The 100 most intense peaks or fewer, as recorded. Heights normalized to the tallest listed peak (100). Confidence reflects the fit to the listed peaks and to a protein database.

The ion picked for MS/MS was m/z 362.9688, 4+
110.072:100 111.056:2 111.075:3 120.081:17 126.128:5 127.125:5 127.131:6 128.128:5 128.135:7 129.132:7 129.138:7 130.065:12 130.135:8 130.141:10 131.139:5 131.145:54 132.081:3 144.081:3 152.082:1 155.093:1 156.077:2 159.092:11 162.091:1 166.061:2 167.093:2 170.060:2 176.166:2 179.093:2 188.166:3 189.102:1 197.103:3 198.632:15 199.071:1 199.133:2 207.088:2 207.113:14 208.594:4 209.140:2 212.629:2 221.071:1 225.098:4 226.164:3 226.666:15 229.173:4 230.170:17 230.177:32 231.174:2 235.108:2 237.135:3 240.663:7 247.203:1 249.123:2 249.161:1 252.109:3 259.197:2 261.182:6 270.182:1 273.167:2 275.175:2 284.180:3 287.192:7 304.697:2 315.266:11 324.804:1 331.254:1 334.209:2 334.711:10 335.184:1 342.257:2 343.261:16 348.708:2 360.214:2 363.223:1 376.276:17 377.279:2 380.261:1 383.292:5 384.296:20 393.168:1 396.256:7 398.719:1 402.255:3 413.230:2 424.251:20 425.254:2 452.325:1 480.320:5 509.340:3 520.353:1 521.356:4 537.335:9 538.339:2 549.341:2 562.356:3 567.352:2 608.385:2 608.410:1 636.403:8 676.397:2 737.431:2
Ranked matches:
1. (tmt)-GHIVHNWK(tmt), 0.99
PTMs: a TMT 6/10/11-plex tag on the N-terminus and a TMT 6/10/11-plex tag on K8; Molecular formula: C62[13C]8H107N17[15N]2O14; Precursor error: +0.5 ppm; Bond coverage: 7 of 7; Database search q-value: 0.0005; Protein match: Pleckstrin-2 (PLEK2, Q9NYT0); Protein's organism: Homo sapiens; Observed mass: 1447.846 Da; Order not fixed by the main ion series: none
Labelled peaks: {"110.072": "imm(H)", "131.145": "reporter", "424.251": "b2", "376.276": "y1", "230.170": "intact tag", "159.092": "imm(W)", "130.141": "reporter", "537.335": "b3", "130.135": "reporter", "636.403": "b4", "129.132": "reporter", "129.138": "reporter", "128.135": "reporter", "287.192": "b1", "396.256": "a2", "127.131": "reporter", "131.139": "reporter", "127.125": "reporter", "128.128": "reporter", "126.128": "reporter", "111.075": "imm(H) 13C", "509.340": "a3", "562.356": "y2", "425.254": "b2 13C", "212.629": "b2++", "273.167": "y2-NH3++", "676.397": "y3", "377.279": "y1 13C", "231.174": "intact tag 13C", "259.197": "a1", "538.339": "b3 13C", "398.719": "y4-NH3++", "608.410": "a4"}

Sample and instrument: Derived from Homo sapiens. Sample conditions: run type: fraction series; material: cells; fraction: 7. The sample was digested using trypsin. Mass spectrometer Q Exactive HF, fragmentation HCD.